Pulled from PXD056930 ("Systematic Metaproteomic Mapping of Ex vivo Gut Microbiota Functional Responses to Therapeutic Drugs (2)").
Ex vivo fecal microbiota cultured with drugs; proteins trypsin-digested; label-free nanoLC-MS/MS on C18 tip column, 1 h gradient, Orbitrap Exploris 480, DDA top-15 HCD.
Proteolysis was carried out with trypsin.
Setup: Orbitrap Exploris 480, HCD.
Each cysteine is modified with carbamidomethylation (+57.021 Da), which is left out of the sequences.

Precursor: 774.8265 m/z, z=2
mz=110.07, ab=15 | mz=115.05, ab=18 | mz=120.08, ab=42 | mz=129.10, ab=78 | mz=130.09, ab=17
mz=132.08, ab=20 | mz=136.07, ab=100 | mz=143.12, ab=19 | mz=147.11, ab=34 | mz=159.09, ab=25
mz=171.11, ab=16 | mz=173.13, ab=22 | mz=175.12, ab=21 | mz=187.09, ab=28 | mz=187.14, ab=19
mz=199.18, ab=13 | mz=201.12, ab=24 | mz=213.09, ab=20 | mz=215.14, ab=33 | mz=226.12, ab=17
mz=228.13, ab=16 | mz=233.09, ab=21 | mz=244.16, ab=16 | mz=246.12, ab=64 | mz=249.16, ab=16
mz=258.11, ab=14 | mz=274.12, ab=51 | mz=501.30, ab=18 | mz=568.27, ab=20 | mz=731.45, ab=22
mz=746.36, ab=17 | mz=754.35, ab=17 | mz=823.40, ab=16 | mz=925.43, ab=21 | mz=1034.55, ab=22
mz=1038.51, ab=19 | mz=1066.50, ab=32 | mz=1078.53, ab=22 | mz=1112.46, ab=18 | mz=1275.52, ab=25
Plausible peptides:
  SWYDNEWGYSNK - probable
Modifications: none
Molecular formula: C71H89N17O23
Calculated mass: 1547.6317 Da
Precursor mass error: +4.3 ppm
Bond coverage: 5 of 11
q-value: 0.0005
Ion assignments: y1 = 147.11, y5 = 568.27, y6 = 754.35, y9 = 1112.46, y10 = 1275.52, b2 = 274.12, y1-H2O = 129.10, y1-NH3 = 130.09, a2 = 246.12, Y immonium = 136.07, W immonium = 159.09